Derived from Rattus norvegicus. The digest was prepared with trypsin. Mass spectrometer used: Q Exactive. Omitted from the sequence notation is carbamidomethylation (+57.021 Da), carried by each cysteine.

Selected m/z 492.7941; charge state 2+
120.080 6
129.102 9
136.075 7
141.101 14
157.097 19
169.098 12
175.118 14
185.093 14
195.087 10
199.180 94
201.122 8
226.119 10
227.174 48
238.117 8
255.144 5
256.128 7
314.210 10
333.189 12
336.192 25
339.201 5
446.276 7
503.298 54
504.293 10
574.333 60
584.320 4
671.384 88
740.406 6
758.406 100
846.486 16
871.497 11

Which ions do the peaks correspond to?
758.406,y8
199.180,a2
671.384,y7
574.333,y6
503.298,y5
227.174,b2
336.192,y7(2+)
157.097,internal SP-CO
141.101,internal PA-CO
185.093,internal SP
175.118,y1
333.189,y3
169.098,internal PA
871.497,y9
226.119,internal PAG
314.210,b3
201.122,internal LS
238.117,internal SPA-H2O
446.276,y4
256.128,internal SPA
740.406,y8-H2O
339.201,internal PAGL

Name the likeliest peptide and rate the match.
LLSPAGLASR
Probability: 99%

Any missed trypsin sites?
No site was missed.

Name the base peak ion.
The peak at m/z 758.406 belongs to y8, i.e. the last 8 residues (SPAGLASR), charge 1+.

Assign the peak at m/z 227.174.
The ion b2 gives the peak at m/z 227.174; it corresponds to the first 2 residues (LL), charge 1+.